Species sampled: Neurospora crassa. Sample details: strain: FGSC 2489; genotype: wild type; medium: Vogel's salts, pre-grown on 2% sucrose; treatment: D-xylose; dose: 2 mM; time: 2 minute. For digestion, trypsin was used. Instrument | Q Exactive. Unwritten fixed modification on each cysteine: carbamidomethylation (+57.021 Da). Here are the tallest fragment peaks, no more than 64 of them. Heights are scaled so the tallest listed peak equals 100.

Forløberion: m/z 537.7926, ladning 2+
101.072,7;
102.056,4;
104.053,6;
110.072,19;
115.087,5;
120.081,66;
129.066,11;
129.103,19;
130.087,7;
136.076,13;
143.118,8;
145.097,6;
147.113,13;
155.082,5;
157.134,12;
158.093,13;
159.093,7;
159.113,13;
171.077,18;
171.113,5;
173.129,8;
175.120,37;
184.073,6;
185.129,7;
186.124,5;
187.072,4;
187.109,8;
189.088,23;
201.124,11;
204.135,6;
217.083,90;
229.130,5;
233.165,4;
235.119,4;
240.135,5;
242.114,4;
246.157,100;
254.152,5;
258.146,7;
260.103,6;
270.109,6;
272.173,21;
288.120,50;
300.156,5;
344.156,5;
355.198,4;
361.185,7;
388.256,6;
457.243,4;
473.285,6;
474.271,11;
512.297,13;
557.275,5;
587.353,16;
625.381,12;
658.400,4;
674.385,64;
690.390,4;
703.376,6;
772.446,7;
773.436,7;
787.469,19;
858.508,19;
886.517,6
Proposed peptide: TDALSILDAR
Confidence: 0.99
Elemental formula: C45H79N13O17
Calculated mass: 1073.5717 Da
Precursor error: -1.0 ppm
Intensity explained: 57%
Cleavages seen: 8 of 9
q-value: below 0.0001
Source protein: Low-temperature viability protein ltv1 (NCU04165, Q1K6P5)
Location: 325-334
Precursor neutral mass: 1073.571 Da
Residues whose order the peaks leave open: T1-D2
Matched peaks:
mz,ion
157.13,internal-AL-CO
158.09,y1-NH3
173.13,internal-LS-CO
175.12,y1
185.13,internal-AL
187.07,internal-DA
189.09,a2
201.12,internal-LS
217.08,b2
229.13,y2-NH3
246.16,y2
270.11,b3-H2O
288.12,b3
300.16,internal-DAL
344.16,y3-NH3
361.19,y3
457.24,y4-NH3
474.27,y4
587.35,y5
674.39,y6
787.47,y7
858.51,y8